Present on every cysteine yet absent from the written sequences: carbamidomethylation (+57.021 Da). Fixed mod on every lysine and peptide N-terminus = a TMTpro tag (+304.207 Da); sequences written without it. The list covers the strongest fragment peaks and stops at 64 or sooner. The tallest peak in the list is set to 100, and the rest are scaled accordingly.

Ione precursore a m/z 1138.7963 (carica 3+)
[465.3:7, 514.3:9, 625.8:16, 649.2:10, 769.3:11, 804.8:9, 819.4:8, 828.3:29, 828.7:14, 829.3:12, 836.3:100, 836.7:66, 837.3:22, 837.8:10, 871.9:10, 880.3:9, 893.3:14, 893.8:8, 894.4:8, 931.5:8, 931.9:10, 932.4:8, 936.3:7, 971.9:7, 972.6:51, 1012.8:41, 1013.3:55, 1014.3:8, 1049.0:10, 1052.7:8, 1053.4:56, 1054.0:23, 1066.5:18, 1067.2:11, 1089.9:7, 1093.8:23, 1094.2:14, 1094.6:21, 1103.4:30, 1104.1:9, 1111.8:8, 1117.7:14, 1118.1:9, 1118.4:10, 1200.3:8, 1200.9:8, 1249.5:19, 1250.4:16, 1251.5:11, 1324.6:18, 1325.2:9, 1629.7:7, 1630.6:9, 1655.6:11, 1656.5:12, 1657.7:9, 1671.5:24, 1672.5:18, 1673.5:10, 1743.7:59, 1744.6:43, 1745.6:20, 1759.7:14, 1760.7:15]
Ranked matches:
1. CPPAYGQCM[Oxidation]MLNPPNYCEM[Oxidation]DGQCER (uncertain, 55%)
2. CPPAYGQCMM[Oxidation]LNPPNYCEM[Oxidation]DGQCER (outside chance, 35%)
The doubt is over which residue is modified.
Precursor neutral mass: 3413.367 Da
Fragment matches (top candidate):
[465.3:7 b1, 514.3:9 ?, 625.8:16 ?, 649.2:10 y5, 769.3:11 ?, 804.8:9 ?, 819.4:8 ?, 828.3:29 ?, 828.7:14 ?, 829.3:12 ?, 836.3:100 y13^2, 836.7:66 ?, 837.3:22 ?, 837.8:10 ?, 871.9:10 ?, 880.3:9 ?, 893.3:14 ?, 893.8:8 y14^2, 894.4:8 ?, 931.5:8 ?, 931.9:10 ?, 932.4:8 ?, 936.3:7 ?, 971.9:7 ?, 972.6:51 ?, 1012.8:41 ?, 1013.3:55 ?, 1014.3:8 ?, 1049.0:10 ?, 1052.7:8 ?, 1053.4:56 ?, 1054.0:23 ?, 1066.5:18 ?, 1067.2:11 ?, 1089.9:7 ?, 1093.8:23 ?, 1094.2:14 ?, 1094.6:21 ?, 1103.4:30 ?, 1104.1:9 ?, 1111.8:8 ?, 1117.7:14 ?, 1118.1:9 ?, 1118.4:10 ?, 1200.3:8 y9, 1200.9:8 ?, 1249.5:19 ?, 1250.4:16 ?, 1251.5:11 ?, 1324.6:18 ?, 1325.2:9 ?, 1629.7:7 b11, 1630.6:9 b11 isotope, 1655.6:11 ?, 1656.5:12 ?, 1657.7:9 ?, 1671.5:24 y13, 1672.5:18 y13 isotope, 1673.5:10 ?, 1743.7:59 b12, 1744.6:43 b12 isotope, 1745.6:20 ?, 1759.7:14 ?, 1760.7:15 ?]

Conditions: Species sampled: Macaca mulatta. Recorded for this sample: run type: fraction series; material: seminal fluid; mixed conditions: pre-THC, moderate THC, heavy THC and post-discontinuation samples plus pooled reference. Digested with trypsin. The instrument used was Orbitrap Fusion. Fragments were measured at unit resolution, so match them within 0.5 m/z.